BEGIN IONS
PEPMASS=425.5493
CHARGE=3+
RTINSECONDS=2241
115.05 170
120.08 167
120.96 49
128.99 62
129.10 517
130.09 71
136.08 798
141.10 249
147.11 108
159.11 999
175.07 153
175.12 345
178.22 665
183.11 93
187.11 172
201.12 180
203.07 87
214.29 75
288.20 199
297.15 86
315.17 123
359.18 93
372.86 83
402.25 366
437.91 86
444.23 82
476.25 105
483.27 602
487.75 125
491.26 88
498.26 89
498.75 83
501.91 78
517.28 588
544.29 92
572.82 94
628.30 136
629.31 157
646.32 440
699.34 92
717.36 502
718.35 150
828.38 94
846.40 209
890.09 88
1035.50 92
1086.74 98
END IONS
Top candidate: SVK(+114.04)EAEDNIR (confidence 0.99)
PTMs: a diglycine remnant of ubiquitin on K3 | Molecular formula: C51H87N17O21 | Monoisotopic mass: 1273.6262 Da | Matched intensity: 43% | Bond coverage: 8 of 9 | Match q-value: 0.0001 | Protein match: Prefoldin subunit 1 (PFDN1, O60925) | Residues: 104-113 | Taxon: Homo sapiens
Assignments: 175.12 y1 +R, 288.20 y2 +I, 402.25 y3 +N, 517.28 y4 +D, 646.32 y5 +E, 717.36 y6 +A, 359.18 y6^2+, 846.40 y7 +E, 187.11 b2 +SV, 315.17 b5^2+ +K(+114.04)EA, 628.30 y5-H2O, 699.34 y6-H2O, 828.38 y7-H2O, 159.11 a2

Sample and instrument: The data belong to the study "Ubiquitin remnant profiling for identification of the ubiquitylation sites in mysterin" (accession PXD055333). Organism: Homo sapiens. Sample details: strain: HEK293T; material: cells; genotype: mysterin RING finger and ATPase mutant (H4014N/K2426A/K2775A) overexpression; extract: K-ε-GG ubiquitin remnant peptide enrichment. Enzymatic digestion was performed using trypsin. Run on Orbitrap Fusion Lumos, fragmented with HCD.